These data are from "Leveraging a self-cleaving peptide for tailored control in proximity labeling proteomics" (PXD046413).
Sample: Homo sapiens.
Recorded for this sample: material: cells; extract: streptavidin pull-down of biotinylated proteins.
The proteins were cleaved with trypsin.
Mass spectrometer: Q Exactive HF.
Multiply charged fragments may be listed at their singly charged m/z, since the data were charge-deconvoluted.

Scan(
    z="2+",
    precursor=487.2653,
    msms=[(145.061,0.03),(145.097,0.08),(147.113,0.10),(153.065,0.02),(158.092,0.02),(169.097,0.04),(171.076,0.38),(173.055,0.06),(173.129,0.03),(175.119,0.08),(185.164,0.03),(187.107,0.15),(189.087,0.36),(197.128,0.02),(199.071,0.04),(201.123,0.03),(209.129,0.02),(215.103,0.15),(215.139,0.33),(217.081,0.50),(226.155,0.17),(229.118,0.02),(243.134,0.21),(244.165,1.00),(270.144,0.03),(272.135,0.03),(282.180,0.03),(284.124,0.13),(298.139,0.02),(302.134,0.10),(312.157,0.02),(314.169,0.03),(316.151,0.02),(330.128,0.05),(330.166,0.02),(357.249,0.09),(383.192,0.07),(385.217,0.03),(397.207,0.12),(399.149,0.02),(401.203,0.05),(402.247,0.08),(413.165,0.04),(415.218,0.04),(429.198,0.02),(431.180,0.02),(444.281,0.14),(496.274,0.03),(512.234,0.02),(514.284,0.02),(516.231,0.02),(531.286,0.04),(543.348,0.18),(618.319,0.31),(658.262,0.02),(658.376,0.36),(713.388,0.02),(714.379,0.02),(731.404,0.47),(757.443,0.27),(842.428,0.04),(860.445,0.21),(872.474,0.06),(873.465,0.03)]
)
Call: TDVDVSLPK
Confidence in the match: near certain, 99%
Competing matches: n/a
Calculated mass: 972.5128 Da | Precursor error: +3.4 ppm | Backbone bonds with an ion: 8 of 8 | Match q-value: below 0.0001 | Protein match: Neuroblast differentiation-associated protein AHNAK (AHNAK, Q09666)
Annotation: 147.113 is y1, 244.165 is y2, 357.249 is y3, 444.281 is y4, 543.348 is y5, 658.376 is y6, 757.443 is y7, 872.474 is y8, 217.081 is b2, 316.151 is b3, 431.180 is b4, 226.155 is y2-H2O, 199.071 is b2-H2O, 298.139 is b3-H2O, 413.165 is b4-H2O, 512.234 is b5-H2O, 189.087 is a2, 169.097 is int. VS-H2O, 173.129 is int. SL-CO, 187.107 is int. VS, 201.123 is int. SL, 215.103 is int. DV, 284.124 is int. DVS-H2O, 302.134 is int. DVS, 314.169 is int. VDV, 330.128 is int. DVD, 401.203 is int. VDVS, 415.218 is int. DVSL, 429.198 is int. DVDV